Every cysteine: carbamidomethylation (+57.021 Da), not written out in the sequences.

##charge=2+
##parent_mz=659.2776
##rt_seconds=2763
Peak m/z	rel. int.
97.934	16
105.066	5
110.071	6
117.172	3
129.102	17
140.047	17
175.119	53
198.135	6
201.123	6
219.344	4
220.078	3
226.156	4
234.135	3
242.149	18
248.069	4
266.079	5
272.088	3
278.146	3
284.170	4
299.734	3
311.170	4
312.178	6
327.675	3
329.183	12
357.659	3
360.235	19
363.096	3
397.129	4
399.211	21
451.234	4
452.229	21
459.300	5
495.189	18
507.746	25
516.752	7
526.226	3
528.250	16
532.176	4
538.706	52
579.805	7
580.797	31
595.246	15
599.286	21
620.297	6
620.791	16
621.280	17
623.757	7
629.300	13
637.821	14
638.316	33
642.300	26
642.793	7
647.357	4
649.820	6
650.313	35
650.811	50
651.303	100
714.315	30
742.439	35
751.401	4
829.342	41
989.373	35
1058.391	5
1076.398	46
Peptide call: AGLSCDDAESHR
Posterior probability: 99%
Other contenders: nothing close
Bonds covered: 11 of 11
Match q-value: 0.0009
Organism: Nematostella vectensis
Matched peaks: 110.07 (H immonium); 175.12 (y1); 201.12 (internal LS); 242.15 (b3); 248.07 (internal SC); 311.17 (b4-H2O); 312.18 (y2); 329.18 (b4); 357.66 (y6(2+)); 363.10 (internal SCD); 399.21 (y3); 495.19 (y8(2+)); 528.25 (y4); 538.71 (y9(2+)); 595.25 (y10(2+)); 599.29 (y5); 623.76 (y11(2+)); 714.32 (y6); 829.34 (y7); 989.37 (y8); 1058.39 (y9-H2O); 1076.40 (y9)

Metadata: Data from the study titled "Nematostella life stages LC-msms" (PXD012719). The sample was obtained from Nematostella vectensis. The sample was digested using trypsin. Tandem mass spectra were obtained on Q Exactive by means of HCD fragmentation.